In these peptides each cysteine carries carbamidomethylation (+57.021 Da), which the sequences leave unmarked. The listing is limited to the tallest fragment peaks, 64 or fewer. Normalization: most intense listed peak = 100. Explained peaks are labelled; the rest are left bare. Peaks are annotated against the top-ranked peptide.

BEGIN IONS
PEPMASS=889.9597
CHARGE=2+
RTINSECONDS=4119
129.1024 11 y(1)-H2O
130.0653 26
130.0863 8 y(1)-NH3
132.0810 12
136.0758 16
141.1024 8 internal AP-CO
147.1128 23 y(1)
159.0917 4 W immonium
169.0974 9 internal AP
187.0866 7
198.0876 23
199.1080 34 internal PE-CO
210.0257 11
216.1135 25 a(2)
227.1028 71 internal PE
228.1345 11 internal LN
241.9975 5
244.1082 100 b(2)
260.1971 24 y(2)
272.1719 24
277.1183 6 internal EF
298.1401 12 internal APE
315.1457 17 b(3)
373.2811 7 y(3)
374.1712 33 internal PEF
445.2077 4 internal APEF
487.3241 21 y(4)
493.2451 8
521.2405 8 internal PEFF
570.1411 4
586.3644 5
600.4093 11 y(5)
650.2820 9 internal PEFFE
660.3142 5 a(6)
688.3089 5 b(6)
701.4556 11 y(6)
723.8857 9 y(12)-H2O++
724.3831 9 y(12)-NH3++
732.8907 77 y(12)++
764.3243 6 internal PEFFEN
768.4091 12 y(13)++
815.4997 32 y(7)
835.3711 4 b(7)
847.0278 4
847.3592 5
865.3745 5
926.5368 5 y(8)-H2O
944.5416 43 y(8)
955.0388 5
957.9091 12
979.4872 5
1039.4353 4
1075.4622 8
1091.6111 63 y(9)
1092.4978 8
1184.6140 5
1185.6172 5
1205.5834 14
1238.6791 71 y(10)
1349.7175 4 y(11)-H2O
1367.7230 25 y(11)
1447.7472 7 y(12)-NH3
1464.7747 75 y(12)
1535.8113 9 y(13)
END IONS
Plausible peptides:
- GWAPEFFENTLNILK (confidence 99%)
Formula: C85H123N19O23 | Theoretical neutral mass: 1777.9039 Da | Error: +0.5 ppm | Explained intensity: 81% | Cleavages seen: 13 of 14 | Protein: Sll1174 protein (sll1174, P74190) | Protein positions: 177-191 | Observed mass: 1777.905 Da

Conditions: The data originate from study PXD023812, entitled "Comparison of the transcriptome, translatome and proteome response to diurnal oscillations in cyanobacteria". Organism of origin: Synechocystis sp. PCC 6803 substr. GT-I. Experimental condition: strain: PCC 6803 substrain GT-I; material: cells; medium: BG-11; setting: turbidostat photobioreactor, artificial day-night light regime, 7% CO2. enzyme=trypsin. Acquisition details: instrument Q Exactive HF, fragmentation HCD.